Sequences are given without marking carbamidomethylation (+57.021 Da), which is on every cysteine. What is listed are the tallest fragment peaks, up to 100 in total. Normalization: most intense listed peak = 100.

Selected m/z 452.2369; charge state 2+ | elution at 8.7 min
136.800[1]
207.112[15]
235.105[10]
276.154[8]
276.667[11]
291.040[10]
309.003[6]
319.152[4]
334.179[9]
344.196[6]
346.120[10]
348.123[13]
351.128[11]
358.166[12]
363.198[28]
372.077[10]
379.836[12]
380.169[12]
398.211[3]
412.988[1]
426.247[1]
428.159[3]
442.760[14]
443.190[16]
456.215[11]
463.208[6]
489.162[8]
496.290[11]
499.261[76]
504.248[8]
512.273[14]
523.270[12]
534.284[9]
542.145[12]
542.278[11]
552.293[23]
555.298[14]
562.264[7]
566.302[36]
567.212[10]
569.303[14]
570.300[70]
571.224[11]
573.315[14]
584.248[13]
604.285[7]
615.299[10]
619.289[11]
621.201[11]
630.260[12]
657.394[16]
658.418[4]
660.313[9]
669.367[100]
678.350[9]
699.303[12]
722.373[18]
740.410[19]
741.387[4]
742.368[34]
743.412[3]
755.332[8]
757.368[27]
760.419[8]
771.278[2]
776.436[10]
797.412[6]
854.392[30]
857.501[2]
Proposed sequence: YAVATGGHK
Estimated confidence: 99%
Calculated monoisotopic mass: 902.4610 Da; Error: -2.0 ppm; Explained intensity: 36%; Bond coverage: 6 of 8; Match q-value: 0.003; Protein's organism: Flavobacterium johnsoniae; Observed mass: 902.459 Da; Cleavage: one end was not made by the enzyme
Peak assignments: a2 at 207.112, b2 at 235.105, b3 at 334.179, y4 at 398.211, y5 at 499.261, y6-18 at 552.293, y6 at 570.300, y7 at 669.367, y8 at 740.410, b8 at 757.368

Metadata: Organism(s): Flavobacterium johnsoniae. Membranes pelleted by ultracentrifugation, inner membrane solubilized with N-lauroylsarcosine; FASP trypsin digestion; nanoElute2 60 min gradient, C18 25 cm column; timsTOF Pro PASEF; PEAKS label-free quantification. Proteins were cut into peptides with trypsin. The instrument used was timsTOF Pro.